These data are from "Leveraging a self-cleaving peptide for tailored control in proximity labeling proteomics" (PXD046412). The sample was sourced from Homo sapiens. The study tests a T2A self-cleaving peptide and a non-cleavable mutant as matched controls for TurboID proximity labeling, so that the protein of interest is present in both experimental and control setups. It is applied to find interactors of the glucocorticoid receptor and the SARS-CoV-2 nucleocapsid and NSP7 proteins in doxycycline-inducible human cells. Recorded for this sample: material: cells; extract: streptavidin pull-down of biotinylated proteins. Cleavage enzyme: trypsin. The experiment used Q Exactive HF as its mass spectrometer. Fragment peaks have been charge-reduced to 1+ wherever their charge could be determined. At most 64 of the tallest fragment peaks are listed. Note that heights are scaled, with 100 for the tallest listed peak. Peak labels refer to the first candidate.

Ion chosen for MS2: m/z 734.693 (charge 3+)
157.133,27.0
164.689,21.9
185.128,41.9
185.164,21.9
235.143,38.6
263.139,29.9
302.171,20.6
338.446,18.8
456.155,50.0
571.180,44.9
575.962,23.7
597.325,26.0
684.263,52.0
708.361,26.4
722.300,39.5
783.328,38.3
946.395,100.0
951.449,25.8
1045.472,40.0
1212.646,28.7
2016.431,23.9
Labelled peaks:
mz,ion
783.328,y6
185.128,b2
597.325,b11(2+)
157.133,a2
Best match: IASFPTAKYITEPEMVFEE (uncertain, 60%)
Neutral mass: 2201.057 Da